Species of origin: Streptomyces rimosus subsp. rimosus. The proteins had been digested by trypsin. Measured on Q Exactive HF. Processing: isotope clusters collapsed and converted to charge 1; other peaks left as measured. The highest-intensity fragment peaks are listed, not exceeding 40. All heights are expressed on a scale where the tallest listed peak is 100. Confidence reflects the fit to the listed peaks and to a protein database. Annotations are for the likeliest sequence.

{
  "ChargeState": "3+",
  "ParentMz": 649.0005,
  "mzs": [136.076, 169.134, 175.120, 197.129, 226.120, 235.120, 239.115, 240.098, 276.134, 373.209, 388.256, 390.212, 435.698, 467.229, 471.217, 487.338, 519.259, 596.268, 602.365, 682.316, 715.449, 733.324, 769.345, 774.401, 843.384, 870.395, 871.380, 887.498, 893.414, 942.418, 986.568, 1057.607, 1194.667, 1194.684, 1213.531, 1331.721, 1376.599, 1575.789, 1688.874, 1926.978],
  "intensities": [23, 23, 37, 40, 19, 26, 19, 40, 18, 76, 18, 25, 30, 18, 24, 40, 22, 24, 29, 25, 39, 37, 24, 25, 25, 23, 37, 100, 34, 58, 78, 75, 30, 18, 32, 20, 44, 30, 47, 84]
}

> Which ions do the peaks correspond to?
mz,ion
487.338,y4
602.365,y5 +D
715.449,y6 +L
887.498,y8 +GD
986.568,y9 +V
1057.607,y10 +A
1194.667,y11 +H
1331.721,y12 +H
1575.789,y14 +DE
1688.874,y15 +I
239.115,b2-H2O
240.098,b2-NH3
467.229,b4-H2O
596.268,b5-H2O
733.324,b6-H2O
870.395,b7-H2O
871.380,b7-NH3
435.698,b7-H2O^2+
942.418,b8-NH3
471.217,b8-H2O^2+
1213.531,b11-NH3

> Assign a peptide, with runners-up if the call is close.
QQIDEHHAVGDLDALRK (almost certain, 99%)

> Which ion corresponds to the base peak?
The signal at m/z 887.498 is annotated y8: the last 8 residues (GDLDALRK), charge 1+.

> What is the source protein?
DUF349 domain-containing protein (SRIMR7_34255, A0ABY3ZBG8), residues 78 to 94.

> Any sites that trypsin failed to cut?
Total missed: 1 (after R16).